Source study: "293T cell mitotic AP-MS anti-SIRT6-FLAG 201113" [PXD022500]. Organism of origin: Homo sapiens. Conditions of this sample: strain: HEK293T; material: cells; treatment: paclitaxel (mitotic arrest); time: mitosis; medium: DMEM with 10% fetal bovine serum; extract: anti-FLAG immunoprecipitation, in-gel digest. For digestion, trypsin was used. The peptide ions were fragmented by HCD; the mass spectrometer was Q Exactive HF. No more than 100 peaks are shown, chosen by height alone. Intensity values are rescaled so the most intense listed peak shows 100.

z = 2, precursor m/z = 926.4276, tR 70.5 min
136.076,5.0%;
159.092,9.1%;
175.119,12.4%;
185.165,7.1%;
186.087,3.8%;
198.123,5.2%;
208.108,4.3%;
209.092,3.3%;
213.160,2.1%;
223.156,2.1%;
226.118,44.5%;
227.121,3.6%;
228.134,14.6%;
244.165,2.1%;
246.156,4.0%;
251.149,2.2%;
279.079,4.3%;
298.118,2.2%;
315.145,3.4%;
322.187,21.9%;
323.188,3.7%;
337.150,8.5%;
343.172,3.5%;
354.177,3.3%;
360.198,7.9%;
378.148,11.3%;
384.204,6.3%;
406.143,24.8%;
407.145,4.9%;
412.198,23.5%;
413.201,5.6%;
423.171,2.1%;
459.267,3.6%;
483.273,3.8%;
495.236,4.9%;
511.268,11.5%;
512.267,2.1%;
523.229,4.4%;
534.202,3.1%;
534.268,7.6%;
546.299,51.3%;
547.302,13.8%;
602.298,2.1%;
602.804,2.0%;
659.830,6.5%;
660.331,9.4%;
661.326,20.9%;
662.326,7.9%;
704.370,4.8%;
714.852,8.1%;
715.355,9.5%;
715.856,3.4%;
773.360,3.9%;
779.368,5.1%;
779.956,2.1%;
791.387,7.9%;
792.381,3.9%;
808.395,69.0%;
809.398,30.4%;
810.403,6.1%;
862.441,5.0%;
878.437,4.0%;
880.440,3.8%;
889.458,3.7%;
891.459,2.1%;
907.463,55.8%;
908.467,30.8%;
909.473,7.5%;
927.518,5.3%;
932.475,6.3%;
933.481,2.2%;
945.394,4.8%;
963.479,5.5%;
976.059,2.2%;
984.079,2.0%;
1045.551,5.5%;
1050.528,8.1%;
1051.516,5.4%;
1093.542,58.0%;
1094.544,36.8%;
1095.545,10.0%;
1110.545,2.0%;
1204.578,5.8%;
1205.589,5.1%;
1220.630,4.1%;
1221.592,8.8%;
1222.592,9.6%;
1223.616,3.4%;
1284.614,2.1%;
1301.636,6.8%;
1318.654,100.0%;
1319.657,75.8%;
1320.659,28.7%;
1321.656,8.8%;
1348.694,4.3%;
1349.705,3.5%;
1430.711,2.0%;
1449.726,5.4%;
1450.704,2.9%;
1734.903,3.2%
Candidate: C(pyrocam)YVQPQWVFDSVNAR (0.75)
Fragment ions: 1318.654 (y11), 1319.657 (y11 M+1), 808.395 (y7), 1093.542 (y9), 907.463 (y8), 546.299 (y5), 226.118 (QP internal), 1094.544 (y9 M+1), 908.467 (y8 M+1), 809.398 (y7 M+1), 1320.659 (y11 M+2), 406.143 (b3), 412.198 (PQW internal), 661.326 (y6), 228.134 (VQ internal), 547.302 (y5 M+1), 175.119 (y1), 511.268 (PQWV internal), 378.148 (a3), 1095.545 (y9 M+2), 1222.592 (y10 M+1), 715.355 (y12-H2O++ M+1), 660.331 (y11++ M+1), 159.092 (immonium W), 1321.656 (y11 M+3), 1221.592 (y10), 714.852 (y12-H2O++), 360.198 (y3), 662.326 (y6 M+1), 909.473 (y8 M+2), 1301.636 (y11-NH3), 659.830 (y11++), 810.403 (y7 M+2), 1204.578 (y10-NH3), 413.201 (PQW internal M+1), 198.123 (QP-CO internal), 1205.589 (y10-NH3 M+1), 136.076 (immonium Y), 407.145 (b3 M+1), 945.394 (b7), 279.079 (a2), 246.156 (y2), 773.360 (PQWVFD internal), 186.087 (NA internal), 889.458 (y8-H2O), 227.121 (QP internal M+1), 459.267 (y4), 343.172 (y3-NH3), 715.856 (y12-H2O++ M+2), 315.145 (QW internal), 354.177 (QPQ internal), 534.202 (b4), 512.267 (PQWV internal M+1), 602.298 (y10-H2O++), 602.804 (y10-H2O++ M+1)